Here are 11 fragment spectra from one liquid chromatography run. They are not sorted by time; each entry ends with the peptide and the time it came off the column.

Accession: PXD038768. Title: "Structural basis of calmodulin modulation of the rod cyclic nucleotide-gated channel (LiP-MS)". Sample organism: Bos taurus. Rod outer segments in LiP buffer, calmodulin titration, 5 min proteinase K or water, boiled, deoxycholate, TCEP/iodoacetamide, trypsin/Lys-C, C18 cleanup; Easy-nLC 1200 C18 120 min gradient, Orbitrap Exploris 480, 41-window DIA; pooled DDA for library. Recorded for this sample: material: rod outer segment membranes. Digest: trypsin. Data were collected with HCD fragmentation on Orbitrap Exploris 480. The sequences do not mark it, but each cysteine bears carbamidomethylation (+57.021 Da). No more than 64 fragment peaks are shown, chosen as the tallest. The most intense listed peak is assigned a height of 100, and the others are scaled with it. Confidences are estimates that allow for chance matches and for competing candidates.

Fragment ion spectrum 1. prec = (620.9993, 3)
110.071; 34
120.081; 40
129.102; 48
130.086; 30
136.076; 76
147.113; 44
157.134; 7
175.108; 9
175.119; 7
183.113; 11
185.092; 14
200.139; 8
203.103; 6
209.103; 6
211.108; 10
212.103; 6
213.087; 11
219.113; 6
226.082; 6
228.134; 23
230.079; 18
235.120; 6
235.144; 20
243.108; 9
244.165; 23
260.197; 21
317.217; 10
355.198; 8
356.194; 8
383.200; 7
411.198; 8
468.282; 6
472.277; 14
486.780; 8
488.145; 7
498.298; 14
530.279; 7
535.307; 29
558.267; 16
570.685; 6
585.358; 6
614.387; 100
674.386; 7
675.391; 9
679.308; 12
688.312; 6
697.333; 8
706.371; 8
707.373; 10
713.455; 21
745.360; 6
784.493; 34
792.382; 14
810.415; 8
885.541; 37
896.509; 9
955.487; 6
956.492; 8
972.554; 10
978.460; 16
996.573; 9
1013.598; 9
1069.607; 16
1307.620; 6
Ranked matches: {"TTAHFPHPPQCTLLLK": "almost certain"}
Annotated peaks: 129.102 y1-H2O, 147.113 y1, 120.081 imm. F, 110.071 imm. H, 130.086 y1-NH3, 535.307 y9++, 260.197 y2, 1069.607 y9, 558.267 b5, 792.382 b7, 185.092 b2-H2O, 679.308 b12-H2O++, 972.554 y8, 175.108 a2, 697.333 int(PPQCTL), 411.198 b4, 486.780 y8++, 383.200 a4, 688.312 b12++, 203.103 b2
RT: 74.2 min

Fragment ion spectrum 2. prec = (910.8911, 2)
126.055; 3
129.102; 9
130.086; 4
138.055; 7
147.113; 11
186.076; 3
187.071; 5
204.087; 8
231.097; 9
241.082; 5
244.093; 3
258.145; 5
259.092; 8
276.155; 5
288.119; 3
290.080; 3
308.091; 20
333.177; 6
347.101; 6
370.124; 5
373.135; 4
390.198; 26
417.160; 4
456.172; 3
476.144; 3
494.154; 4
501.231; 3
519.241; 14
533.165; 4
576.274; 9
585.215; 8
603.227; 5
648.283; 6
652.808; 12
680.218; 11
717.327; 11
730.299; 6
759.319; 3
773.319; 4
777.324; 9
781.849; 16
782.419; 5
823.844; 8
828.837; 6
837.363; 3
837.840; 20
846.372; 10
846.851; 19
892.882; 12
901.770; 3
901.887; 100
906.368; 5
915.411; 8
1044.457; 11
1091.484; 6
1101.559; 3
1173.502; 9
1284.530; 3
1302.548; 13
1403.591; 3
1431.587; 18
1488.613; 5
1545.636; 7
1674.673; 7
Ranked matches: {"EEEEGRGKEEEEGGEK": "almost certain"}
Annotated peaks: 901.887 precursor-H2O++, 390.198 y4, 837.840 b15++, 1431.587 b12, 781.849 y14++, 519.241 y5, 1302.548 b11, 652.808 y12++, 147.113 y1, 717.327 y13++, 1044.457 b9, 846.372 y15++, 231.097 a2, 1173.502 b10, 129.102 y1-H2O, 777.324 y7, 259.092 b2, 915.411 b8, 1674.673 b15, 1545.636 b14, 828.837 b15-H2O++, 333.177 y3, 730.299 b6, 1091.484 y10, 648.283 y6, 276.155 y2, 241.082 b2-H2O, 1488.613 b13, 187.071 int(EG), 906.368 y8, 258.145 y2-H2O, 370.124 b3-H2O, 773.319 b14++, 373.135 int(EEGG), 130.086 y1-NH3, 501.231 y5-H2O, 837.363 y15-H2O++, 1403.591 a12, 244.093 int(EGG), 759.319 y7-H2O, 1284.530 b11-H2O
RT: 11.5 min

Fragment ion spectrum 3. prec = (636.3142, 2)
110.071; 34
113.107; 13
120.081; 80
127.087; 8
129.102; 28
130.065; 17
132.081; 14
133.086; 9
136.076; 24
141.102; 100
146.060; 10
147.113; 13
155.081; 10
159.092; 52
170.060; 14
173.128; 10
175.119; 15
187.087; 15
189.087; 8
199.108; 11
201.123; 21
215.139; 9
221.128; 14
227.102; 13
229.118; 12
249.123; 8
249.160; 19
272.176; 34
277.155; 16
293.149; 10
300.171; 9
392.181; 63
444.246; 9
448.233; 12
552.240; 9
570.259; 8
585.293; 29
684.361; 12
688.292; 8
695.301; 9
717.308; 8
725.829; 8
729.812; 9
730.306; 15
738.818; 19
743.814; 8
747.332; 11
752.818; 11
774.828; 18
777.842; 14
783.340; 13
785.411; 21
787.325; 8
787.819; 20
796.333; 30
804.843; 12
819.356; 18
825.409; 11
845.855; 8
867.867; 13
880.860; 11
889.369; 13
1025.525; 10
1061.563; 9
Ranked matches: {"[Gln->pyro-Glu]-QDLFTVHMAAR": "almost certain"}
Annotated peaks: 120.081 imm. F, 110.071 imm. H, 585.293 y5, 785.411 y7, 175.119 y1, 684.361 y6, 448.233 y4, 293.149 y5++, 570.259 b5-H2O
RT: 90.7 min

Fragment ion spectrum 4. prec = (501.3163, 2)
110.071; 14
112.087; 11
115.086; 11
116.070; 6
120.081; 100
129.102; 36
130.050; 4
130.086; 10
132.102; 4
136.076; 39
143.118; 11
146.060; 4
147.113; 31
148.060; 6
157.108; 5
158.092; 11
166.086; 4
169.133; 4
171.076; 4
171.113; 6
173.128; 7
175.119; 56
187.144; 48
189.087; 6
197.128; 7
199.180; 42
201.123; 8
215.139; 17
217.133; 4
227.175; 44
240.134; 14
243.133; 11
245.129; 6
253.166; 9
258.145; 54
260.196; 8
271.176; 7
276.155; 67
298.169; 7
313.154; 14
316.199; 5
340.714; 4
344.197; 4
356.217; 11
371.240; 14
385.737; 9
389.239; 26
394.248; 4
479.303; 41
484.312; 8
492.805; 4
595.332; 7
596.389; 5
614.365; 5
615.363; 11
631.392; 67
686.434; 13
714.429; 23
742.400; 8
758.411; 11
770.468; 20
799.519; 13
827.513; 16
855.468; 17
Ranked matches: {"TLRPFVLR": "almost certain"}
Annotated peaks: 120.081 imm. F, 631.392 y5, 175.119 y1, 187.144 a2, 714.429 b6, 770.468 y6-NH3, 215.139 b2, 827.513 b7, 371.240 b3, 799.519 a7, 686.434 a6, 158.092 y1-NH3, 615.363 b5, 112.087 imm. R-NH3, 385.737 y6-NH3++, 271.176 y2-NH3, 197.128 b2-H2O, 316.199 y5++, 157.108 y1-H2O, 614.365 y5-NH3, 394.248 y6++, 492.805 precursor-NH3++, 344.197 int(PFV)
RT: 69.0 min

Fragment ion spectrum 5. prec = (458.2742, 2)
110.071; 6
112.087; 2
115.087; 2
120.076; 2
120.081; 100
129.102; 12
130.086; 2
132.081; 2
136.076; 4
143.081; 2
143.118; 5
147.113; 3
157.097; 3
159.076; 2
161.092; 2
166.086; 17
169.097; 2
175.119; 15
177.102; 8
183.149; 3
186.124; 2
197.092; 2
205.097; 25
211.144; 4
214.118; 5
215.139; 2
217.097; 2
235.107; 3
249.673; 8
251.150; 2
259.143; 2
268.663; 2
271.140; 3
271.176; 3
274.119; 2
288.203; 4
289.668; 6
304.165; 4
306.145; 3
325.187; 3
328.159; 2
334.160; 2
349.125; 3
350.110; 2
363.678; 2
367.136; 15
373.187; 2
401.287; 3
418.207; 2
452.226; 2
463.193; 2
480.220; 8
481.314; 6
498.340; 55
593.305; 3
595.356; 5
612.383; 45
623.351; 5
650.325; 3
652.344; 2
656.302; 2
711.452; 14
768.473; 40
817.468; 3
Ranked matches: {"FGVNPLLR": "almost certain"}
Annotated peaks: 120.081 imm. F, 498.340 y4, 612.383 y5, 768.473 y7, 205.097 b2, 175.119 y1, 711.452 y6, 129.102 int(GV-CO), 177.102 a2, 249.673 y4++, 481.314 y4-NH3, 595.356 y5-NH3, 214.118 int(VN), 211.144 int(PL), 288.203 y2, 304.165 b3, 325.187 int(NPL), 183.149 int(PL-CO), 271.176 y2-NH3, 271.140 int(GVN), 401.287 y3, 157.097 int(GV), 418.207 b4, 186.124 int(VN-CO), 112.087 imm. R-NH3
RT: 78.1 min

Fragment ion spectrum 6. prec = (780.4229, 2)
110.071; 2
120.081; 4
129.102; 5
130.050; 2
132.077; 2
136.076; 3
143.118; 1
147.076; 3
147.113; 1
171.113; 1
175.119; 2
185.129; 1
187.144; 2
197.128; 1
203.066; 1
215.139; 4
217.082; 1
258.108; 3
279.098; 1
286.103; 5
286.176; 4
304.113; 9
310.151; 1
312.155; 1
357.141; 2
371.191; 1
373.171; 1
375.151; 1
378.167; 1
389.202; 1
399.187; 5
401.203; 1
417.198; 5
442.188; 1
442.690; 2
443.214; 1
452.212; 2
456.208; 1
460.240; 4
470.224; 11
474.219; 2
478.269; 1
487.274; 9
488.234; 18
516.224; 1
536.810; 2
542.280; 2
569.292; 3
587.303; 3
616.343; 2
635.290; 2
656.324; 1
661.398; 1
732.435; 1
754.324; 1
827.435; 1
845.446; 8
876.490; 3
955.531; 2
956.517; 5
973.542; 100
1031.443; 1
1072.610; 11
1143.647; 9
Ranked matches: {"SDTLAVPGSATGSLRK": "almost certain"}
Annotated peaks: 973.542 y10, 488.234 b5, 1072.610 y11, 470.224 b5-H2O, 1143.647 y12, 487.274 y10++, 304.113 b3, 399.187 b4-H2O, 129.102 y1-H2O, 417.198 b4, 286.103 b3-H2O, 956.517 y10-NH3, 286.176 int(TLA), 215.139 int(TL), 460.240 a5, 587.303 b6, 876.490 y9, 569.292 b6-H2O, 187.144 int(TL-CO), 955.531 y10-H2O, 536.810 y11++, 147.113 y1, 185.129 int(LA), 217.082 int(DT), 401.203 int(DTLA), 389.202 a4, 203.066 b2, 143.118 int(AV-CO), 661.398 y6, 478.269 y10-H2O++, 171.113 int(AV), 732.435 y7, 197.128 int(VP)
RT: 56.5 min

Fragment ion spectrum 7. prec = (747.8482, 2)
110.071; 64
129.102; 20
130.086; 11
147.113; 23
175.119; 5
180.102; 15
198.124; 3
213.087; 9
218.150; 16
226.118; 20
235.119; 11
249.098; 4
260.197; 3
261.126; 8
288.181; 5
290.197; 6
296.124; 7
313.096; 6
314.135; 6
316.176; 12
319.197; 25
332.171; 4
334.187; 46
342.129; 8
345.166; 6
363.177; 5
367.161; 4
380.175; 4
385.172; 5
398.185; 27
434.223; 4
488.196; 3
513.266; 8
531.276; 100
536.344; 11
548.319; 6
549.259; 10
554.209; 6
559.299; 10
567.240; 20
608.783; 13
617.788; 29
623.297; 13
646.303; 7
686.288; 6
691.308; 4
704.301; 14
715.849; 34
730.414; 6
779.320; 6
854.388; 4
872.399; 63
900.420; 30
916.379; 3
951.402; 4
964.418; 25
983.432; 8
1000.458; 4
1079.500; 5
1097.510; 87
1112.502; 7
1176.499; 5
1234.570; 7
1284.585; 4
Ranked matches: {"LM[Oxidation]HPQPEDPDTAK": "almost certain"}
Annotated peaks: 531.276 y5, 1097.510 y10, 110.071 imm. H, 872.399 y8, 334.187 b3-CH4SO, 715.849 precursor-CH4SO++, 900.420 b8-CH4SO, 617.788 y11++, 398.185 b3, 319.197 y3, 964.418 b8, 147.113 y1, 129.102 y1-H2O, 226.118 int(PQ), 567.240 int(PQPED), 218.150 y2, 623.297 b5, 608.783 y11-H2O++, 130.086 y1-NH3, 235.119 int(HP), 559.299 b5-CH4SO, 549.259 y10++, 213.087 int(DP), 342.129 int(PED), 983.432 y9-NH3, 513.266 y5-H2O, 261.126 b2, 646.303 y6, 1112.502 b10-CH4SO, 296.124 int(PDT-H2O), 1234.570 y11, 314.135 int(PDT), 554.209 int(PEDPD), 385.172 int(PDTA), 363.177 int(HPQ), 1079.500 y10-H2O, 1176.499 b10, 1000.458 y9, 380.175 b3-H2O, 434.223 y4, 1284.585 b12-CH4SO, 691.308 y12++, 854.388 y8-H2O, 198.124 int(PQ-CO)
RT: 29.3 min

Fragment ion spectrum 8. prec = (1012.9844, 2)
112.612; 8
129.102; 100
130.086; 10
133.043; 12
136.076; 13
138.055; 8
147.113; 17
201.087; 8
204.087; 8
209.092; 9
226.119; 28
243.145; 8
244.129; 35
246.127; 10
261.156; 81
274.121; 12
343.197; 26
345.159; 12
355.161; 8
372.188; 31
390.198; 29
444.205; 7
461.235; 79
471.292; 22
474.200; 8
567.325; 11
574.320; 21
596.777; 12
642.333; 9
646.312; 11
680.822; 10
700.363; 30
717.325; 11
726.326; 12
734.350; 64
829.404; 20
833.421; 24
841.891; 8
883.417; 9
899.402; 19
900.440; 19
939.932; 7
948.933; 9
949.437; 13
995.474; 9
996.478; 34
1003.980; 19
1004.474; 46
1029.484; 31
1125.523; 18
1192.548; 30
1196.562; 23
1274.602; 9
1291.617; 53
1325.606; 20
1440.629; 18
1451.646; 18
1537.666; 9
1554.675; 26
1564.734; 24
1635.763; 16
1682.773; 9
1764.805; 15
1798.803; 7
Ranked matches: {"KVDKNDEAEYVCIAENK": "almost certain"}
Annotated peaks: 129.102 y1-H2O, 261.156 y2, 461.235 y4, 734.350 y6, 1291.617 b11, 1004.474 precursor-NH3++, 244.129 y2-NH3, 996.478 y8, 372.188 y3-H2O, 1029.484 b9, 700.363 b6, 1192.548 b10, 390.198 y3, 343.197 b3, 1554.675 y13, 833.421 y7, 1564.734 b13, 1196.562 y10, 471.292 b4, 574.320 y5, 829.404 b7, 1325.606 y11, 900.440 b8, 899.402 y15++, 1003.980 precursor-H2O++, 1125.523 y9, 1440.629 y12, 1451.646 b12, 147.113 y1, 1635.763 b14, 1764.805 b15, 949.437 y16++ 13C, 136.076 imm. Y, 133.043 imm. C(cam), 345.159 int(CIA), 726.326 b12++, 274.121 int(CI), 596.777 b10++, 646.312 b11++, 717.325 y6-NH3, 567.325 b5-H2O, 130.086 y1-NH3, 246.127 int(CI-CO), 948.933 y16++, 1682.773 y14, 883.417 b8-NH3, 841.891 y14++, 474.200 int(CIAE), 243.145 y2-H2O, 201.087 int(EA), 939.932 b16++, 444.205 y4-NH3
RT: 53.0 min

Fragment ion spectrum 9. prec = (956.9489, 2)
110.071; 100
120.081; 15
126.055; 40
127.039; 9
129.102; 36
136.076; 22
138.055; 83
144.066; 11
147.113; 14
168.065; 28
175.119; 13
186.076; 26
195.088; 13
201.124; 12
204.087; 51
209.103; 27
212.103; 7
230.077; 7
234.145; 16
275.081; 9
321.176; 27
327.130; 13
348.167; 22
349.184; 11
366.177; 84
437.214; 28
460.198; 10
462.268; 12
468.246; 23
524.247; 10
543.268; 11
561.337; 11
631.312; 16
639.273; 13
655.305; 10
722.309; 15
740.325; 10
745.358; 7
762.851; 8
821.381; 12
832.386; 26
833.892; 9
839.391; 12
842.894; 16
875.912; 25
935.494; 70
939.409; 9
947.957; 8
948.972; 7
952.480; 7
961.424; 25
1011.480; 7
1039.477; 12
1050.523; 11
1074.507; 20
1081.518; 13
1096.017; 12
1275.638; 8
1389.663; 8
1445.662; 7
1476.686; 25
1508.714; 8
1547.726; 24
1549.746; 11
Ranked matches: {"DLHASDTVIESNYFSSK": "almost certain"}
Annotated peaks: 110.071 imm. H, 366.177 b3, 129.102 y1-H2O, 437.214 b4, 321.176 y3, 209.103 int(HA), 832.386 y7, 1476.686 y13, 961.424 y8, 1547.726 y14, 468.246 y4, 136.076 imm. Y, 348.167 b3-H2O, 1074.507 y9, 842.894 y15++, 234.145 y2, 631.312 y5, 120.081 imm. F, 722.309 b7-H2O, 147.113 y1, 1081.518 b10, 639.273 b6, 201.124 a2, 839.391 b8, 821.381 b8-H2O, 740.325 b7, 524.247 b5, 833.892 y15-H2O++, 947.957 precursor-H2O++, 1389.663 y12, 745.358 y6, 1445.662 b13, 952.480 b9
RT: 78.4 min

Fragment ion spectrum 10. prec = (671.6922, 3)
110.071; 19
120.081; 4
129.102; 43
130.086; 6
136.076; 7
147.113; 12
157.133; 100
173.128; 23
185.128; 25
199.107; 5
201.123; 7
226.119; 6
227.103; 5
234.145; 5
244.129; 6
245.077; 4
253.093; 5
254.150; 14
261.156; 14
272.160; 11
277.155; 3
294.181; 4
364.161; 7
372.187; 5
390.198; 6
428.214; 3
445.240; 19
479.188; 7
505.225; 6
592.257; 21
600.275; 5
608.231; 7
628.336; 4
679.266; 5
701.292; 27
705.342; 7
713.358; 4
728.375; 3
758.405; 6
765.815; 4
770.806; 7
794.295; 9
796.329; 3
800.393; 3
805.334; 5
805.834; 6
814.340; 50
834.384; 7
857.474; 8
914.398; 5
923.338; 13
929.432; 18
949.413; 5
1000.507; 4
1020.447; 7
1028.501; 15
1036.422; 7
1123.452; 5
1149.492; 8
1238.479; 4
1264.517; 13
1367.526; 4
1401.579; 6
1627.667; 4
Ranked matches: {"RGEQELSEVKVEAIPNSK": "almost certain"}
Annotated peaks: 129.102 y1-H2O, 445.240 y4, 929.432 b8, 1028.501 b9, 147.113 y1, 857.474 y8, 130.086 y1-NH3, 758.405 y7, 600.275 b5, 234.145 y2, 628.336 b11++, 713.358 b6, 1000.507 a9, 728.375 b13++, 428.214 y4-NH3, 800.393 b7
RT: 60.1 min

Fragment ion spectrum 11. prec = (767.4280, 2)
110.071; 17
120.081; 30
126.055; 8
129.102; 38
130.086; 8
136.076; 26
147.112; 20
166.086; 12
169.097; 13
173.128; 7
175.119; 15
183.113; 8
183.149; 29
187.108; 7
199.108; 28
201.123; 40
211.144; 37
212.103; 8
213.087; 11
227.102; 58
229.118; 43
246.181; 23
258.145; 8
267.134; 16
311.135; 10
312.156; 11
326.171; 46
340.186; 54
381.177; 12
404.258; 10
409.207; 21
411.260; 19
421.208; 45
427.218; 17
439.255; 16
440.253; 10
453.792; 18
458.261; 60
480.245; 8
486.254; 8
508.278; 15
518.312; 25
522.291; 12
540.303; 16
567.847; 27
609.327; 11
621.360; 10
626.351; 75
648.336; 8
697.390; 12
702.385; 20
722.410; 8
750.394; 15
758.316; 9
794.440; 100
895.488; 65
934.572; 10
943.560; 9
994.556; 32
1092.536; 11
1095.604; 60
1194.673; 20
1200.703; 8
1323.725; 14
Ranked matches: {"LPEVTVTPAPAPDVK": "almost certain"}
Annotated peaks: 794.440 y8, 626.351 y6, 895.488 y9, 458.261 y4, 1095.604 y11, 227.102 int(PE), 340.186 b3, 326.171 int(PEV), 229.118 int(EV), 201.123 int(VT), 129.102 y1-H2O, 211.144 b2, 994.556 y10, 183.149 a2, 199.108 int(TP), 246.181 y2, 147.112 y1, 1194.673 y12, 411.260 a4, 427.218 int(PEVT), 439.255 b4, 540.303 b5, 1323.725 y13, 169.097 int(PA), 522.291 b5-H2O, 381.177 int(PAPD), 697.390 y7, 312.156 int(PDV), 609.327 y6-NH3, 213.087 int(PD), 440.253 y4-H2O, 621.360 b6-H2O, 130.086 y1-NH3, 480.245 int(PAPDV), 722.410 b7-H2O, 183.113 int(VT-H2O), 173.128 int(VT-CO)
RT: 77.5 min